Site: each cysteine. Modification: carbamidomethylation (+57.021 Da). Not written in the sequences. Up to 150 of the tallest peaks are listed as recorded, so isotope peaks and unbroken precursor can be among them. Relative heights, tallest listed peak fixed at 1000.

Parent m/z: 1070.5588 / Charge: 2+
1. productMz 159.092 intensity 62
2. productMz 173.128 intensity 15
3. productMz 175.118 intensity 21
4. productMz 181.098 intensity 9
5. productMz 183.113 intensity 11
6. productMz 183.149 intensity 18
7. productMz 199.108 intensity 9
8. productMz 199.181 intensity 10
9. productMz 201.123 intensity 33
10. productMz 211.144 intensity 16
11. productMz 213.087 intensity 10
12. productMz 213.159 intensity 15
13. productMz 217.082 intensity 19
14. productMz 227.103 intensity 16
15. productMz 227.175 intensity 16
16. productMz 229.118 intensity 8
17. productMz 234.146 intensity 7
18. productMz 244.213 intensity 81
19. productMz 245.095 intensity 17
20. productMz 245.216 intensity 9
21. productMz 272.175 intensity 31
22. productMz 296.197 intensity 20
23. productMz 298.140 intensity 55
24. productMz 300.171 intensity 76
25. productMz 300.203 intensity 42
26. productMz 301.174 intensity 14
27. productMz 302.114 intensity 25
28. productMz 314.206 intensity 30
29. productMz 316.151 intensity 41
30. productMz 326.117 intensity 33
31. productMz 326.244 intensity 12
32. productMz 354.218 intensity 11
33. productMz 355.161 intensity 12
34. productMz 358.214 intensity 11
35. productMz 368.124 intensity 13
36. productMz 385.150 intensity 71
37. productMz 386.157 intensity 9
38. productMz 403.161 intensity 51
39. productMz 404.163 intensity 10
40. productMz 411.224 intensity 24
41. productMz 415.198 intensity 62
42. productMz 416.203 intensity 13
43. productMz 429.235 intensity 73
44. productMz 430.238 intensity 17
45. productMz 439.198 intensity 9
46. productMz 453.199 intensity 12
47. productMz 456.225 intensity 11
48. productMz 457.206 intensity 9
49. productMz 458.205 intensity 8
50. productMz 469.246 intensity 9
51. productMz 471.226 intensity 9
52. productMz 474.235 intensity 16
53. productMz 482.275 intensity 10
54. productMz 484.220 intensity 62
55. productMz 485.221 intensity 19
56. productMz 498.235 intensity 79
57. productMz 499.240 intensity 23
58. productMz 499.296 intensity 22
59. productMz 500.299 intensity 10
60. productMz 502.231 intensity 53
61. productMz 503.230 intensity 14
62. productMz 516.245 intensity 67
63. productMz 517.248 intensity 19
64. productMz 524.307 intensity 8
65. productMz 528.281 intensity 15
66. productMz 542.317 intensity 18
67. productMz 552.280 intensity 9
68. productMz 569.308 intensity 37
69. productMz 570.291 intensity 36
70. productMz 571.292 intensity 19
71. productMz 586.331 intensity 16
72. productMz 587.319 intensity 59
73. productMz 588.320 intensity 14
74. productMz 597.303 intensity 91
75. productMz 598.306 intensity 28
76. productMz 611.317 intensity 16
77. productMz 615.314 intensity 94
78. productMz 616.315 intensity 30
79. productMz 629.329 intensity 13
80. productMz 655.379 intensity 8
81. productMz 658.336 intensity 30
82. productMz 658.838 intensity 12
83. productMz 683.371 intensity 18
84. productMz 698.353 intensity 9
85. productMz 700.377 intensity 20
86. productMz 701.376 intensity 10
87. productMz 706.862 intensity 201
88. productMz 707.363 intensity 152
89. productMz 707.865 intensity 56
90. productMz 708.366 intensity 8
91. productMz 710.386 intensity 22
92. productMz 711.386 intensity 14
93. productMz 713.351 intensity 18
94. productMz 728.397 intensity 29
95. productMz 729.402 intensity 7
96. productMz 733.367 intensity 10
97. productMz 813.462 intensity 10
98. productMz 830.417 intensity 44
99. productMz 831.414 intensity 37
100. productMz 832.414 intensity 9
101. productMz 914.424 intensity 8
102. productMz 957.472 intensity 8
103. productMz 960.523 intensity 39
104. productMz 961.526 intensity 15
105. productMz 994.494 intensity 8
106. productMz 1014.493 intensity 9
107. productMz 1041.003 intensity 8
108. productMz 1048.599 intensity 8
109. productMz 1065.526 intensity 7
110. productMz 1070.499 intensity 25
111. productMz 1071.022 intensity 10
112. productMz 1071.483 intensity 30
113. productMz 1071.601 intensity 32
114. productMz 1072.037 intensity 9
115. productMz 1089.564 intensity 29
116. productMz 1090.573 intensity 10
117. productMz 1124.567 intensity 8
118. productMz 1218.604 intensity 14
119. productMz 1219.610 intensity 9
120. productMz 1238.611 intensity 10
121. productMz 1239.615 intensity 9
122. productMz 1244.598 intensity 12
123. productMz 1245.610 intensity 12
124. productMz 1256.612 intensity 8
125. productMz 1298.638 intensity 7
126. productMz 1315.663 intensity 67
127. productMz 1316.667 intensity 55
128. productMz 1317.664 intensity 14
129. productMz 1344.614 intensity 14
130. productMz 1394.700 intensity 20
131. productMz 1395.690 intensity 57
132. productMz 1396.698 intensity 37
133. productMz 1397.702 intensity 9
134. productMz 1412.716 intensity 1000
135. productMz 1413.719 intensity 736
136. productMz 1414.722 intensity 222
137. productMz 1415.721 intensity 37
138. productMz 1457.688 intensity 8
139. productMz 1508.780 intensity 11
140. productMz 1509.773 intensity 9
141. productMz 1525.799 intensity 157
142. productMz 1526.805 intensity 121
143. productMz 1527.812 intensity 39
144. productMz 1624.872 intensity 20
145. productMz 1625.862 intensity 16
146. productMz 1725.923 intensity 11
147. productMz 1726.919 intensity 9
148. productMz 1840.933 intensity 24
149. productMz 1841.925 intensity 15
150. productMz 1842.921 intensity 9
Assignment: IWDTVIPPEEFINSPINR
Confidence: very high
Other possibilities: none
Calculated monoisotopic mass: 2139.1001 Da
Bonds covered: 14 of 17
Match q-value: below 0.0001
From protein: Protein SEY1 homolog 2 (EHI_054180, C4M6U3)
Protein positions: 240-257
Peak labels: y12 = 1412.716 | y12 isotope = 1413.719 | y12 2nd isotope = 1414.722 | y12^2 = 706.862 | y13 = 1525.799 | y12^2 isotope = 707.363 | y13 isotope = 1526.805 | b5 = 615.314 | b5-H2O = 597.303 | b4-H2O = 498.235 | b2 = 300.171 | int. DTVI = 429.235 | int. WDT-H2O = 385.150 | b4 = 516.245 | y11 = 1315.663 | b3 = 415.198 | immonium W = 159.092 | a5 = 587.319 | y12-NH3 = 1395.690 | y12^2 2nd isotope = 707.865 | y11 isotope = 1316.667 | int. DTV-H2O = 298.140 | int. WDTV = 502.231 | int. WDT = 403.161 | int. DTV = 316.151 | y13 2nd isotope = 1527.812 | y8 = 960.523 | y5-NH3 = 569.308 | y12-NH3 isotope = 1396.698 | y12 3rd isotope = 1415.721 | int. TV = 201.123 | a2 = 272.175 | b5 isotope = 616.315 | y11^2 = 658.336 | int. TVI = 314.206 | b6 = 728.397 | y9 = 1089.564 | b5-H2O isotope = 598.306 | int. WD = 302.114 | y16 = 1840.933 | b4-H2O isotope = 499.240 | y4 = 499.296 | b6-H2O = 710.386 | y1 = 175.118 | int. TVI-H2O = 296.197 | y12-H2O = 1394.700 | y14 = 1624.872 | y6 = 700.377 | int. DT = 217.082 | b4 isotope = 517.248 | int. PPEEFI = 713.351 | int. DTVI isotope = 430.238 | y14 isotope = 1625.862 | int. PE = 227.103 | y5 = 586.331 | int. TV-CO = 173.128 | y8 isotope = 961.526 | int. VI = 213.159 | y16 isotope = 1841.925 | int. WDTV isotope = 503.230 | a5 isotope = 588.320 | b6-H2O isotope = 711.386 | y11 2nd isotope = 1317.664 | b2 isotope = 301.174 | y10 = 1218.604 | b3 isotope = 416.203 | y11^2 isotope = 658.838 | int. PPEE = 453.199 | int. TV-H2O = 183.113 | y13-NH3 = 1508.780 | y15 = 1725.923 | y9 isotope = 1090.573 | y4-NH3 = 482.275 | int. WDT isotope = 404.163 | y7 = 813.462 | y6 isotope = 701.376 | y4 isotope = 500.299 | y12-NH3^2 = 698.353 | y15 isotope = 1726.919 | y13-NH3 isotope = 1509.773 | int. PE-CO = 199.108 | y12-NH3 2nd isotope = 1397.702 | y10 isotope = 1219.610 | y16 2nd isotope = 1842.921 | int. WDT-H2O isotope = 386.157 | y12^2 3rd isotope = 708.366 | y11-NH3 = 1298.638 | b6 isotope = 729.402
Further peaks fit a co-eluting peptide: IPDPFIITNDNIYEFNSK, 2+, precursor 1070.53. Ions: b2 = 211.144 | y2 = 234.146 | b5 = 570.291 | b6 = 683.371 | y8 = 1014.493 | y11 = 1344.614 | y12 = 1457.688

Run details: Source species: Entamoeba histolytica HM-1:IMSS. Conditions of this sample: strain: HM-1:IMSS; material: trophozoites; genotype: empty vector (pEhEx-HA mock); treatment: DSP crosslinking; medium: BIS medium; extract: anti-HA co-immunoprecipitation eluate. Enzyme: trypsin. Instrument | Orbitrap Fusion Lumos.